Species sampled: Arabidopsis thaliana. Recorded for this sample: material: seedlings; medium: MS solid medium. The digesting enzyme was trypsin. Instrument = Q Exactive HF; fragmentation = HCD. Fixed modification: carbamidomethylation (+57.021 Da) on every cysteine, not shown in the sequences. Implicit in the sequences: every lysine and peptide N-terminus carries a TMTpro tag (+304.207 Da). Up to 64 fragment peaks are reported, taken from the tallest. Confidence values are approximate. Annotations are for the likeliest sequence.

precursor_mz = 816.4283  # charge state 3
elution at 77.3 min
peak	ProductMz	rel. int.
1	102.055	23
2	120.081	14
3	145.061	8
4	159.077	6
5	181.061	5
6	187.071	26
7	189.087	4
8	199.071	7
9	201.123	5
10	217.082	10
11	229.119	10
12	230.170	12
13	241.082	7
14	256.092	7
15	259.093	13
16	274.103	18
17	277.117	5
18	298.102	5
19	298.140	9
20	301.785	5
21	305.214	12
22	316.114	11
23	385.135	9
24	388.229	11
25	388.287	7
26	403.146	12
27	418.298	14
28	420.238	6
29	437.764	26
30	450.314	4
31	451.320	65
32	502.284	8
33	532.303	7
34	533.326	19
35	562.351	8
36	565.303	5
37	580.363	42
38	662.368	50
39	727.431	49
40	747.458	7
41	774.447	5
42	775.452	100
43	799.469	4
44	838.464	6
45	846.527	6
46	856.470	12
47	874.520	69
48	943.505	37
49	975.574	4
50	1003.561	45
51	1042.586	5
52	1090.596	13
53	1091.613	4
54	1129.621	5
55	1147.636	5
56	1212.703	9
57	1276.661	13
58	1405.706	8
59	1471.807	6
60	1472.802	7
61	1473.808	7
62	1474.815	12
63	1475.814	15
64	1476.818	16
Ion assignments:
imm(E)	102.06
imm(F)	120.08
int(SG)	145.06
int(GE-CO)	159.08
int(GE)	187.07
int(ES-CO)	189.09
int(ES-H2O)	199.07
int(VE-CO)	201.12
int(ES)	217.08
int(VE)	229.12
int(EE-H2O)	241.08
int(ESG-H2O)	256.09
int(EE)	259.09
int(ESG)	274.10
int(EF)	277.12
int(GEE-H2O)	298.10
whole tag	305.21
int(GEE)	316.11
int(ESGE)	403.15
b1	418.30
y1	451.32
b2	533.33
y2-H2O	562.35
y2	580.36
b3	662.37
y3	727.43
a4	747.46
b4	775.45
y4-H2O	838.46
a5	846.53
y4	856.47
b5	874.52
y5	943.51
a6	975.57
b6	1003.56
b7	1090.60
b9	1276.66
b10	1405.71
ID: IDELVESGEEVSEFEK, 0.99
PTMs: only the fixed ones
Theoretical neutral mass: 2446.2612 Da
Precursor mass error: +0.8 ppm
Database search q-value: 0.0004
Precursor neutral mass: 2446.263 Da